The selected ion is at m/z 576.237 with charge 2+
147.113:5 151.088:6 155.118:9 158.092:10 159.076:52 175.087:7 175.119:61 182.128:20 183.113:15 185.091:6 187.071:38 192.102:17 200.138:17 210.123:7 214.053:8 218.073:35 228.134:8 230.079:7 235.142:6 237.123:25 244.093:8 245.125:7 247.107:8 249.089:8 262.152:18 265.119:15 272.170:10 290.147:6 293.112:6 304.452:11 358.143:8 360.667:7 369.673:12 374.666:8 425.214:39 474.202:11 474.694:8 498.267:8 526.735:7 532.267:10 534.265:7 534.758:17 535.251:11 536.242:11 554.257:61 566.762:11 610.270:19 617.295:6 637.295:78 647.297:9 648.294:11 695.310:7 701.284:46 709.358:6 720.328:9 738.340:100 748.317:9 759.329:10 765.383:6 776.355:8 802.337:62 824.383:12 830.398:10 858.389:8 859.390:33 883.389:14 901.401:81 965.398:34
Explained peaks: y1 +R 175.12 | y2 +S 262.15 | y3 +Y 425.21 | y4 +E 554.26 | y5 +M(+15.99) 701.28 | y6 +T 802.34 | y7 +Y 965.40 | b2 +GE 187.07 | y1-NH3 158.09 | y2-NH3 245.13 | y4-H2O 536.24 | y5-CH4SO 637.30 | y6-CH4SO 738.34 | y7-CH4SO 901.40 | y7-H2O++ 474.20 | y7-NH3++ 474.69 | a2 159.08
Proposed peptide: GEYTM(+15.99)EYSR
Probability correct: 0.99
Modified residues: oxidation on M5 | Molecular formula: C48H70N12O19S | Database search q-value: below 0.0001 | Protein: Elongation factor G, mitochondrial (GFM1, Q96RP9) | Protein positions: 711-719 | Organism: Homo sapiens | Measured neutral mass: 1150.459 Da

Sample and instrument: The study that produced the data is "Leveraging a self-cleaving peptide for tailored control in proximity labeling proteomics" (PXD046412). Organism(s): Homo sapiens. Experimental condition: material: cells; extract: streptavidin pull-down of biotinylated proteins. Protease used: trypsin. The spectra were recorded on Q Exactive HF. Processing: isotope clusters collapsed and converted to charge 1; other peaks left as measured.